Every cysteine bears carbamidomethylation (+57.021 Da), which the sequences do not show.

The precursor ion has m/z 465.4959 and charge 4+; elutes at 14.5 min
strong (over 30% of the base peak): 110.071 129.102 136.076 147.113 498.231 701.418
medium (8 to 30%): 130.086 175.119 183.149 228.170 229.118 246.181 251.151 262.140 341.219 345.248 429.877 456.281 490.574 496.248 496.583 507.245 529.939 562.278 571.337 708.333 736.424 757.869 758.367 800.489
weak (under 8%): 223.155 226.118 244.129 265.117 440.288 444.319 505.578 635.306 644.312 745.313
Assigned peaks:
ion	m/z
y1	147.113
y2	246.181
y3	345.248
y4	444.319
y6	736.424
b2	251.151
b8++	498.231
b9++	562.278
b11++	708.333
b12++	757.869
b12+++	505.578
y1-H2O	129.102
y1-NH3	130.086
y2-H2O	228.170
a2	223.155
int LD	229.118
int DK	244.129
immonium H	110.071
immonium Y	136.076
b12++ 13C	758.367
Best hit: HLDRETQDKYEVVVK (confident, 99%)
Modifications: none
Formula: C81H131N23O27
Monoisotopic mass: 1857.9585 Da
Error: -2.1 ppm
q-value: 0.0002
Order not shown by the fragments: H1-L2, D3-D8, Y10-E11

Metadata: The digestion used trypsin. Instrument used: Q Exactive.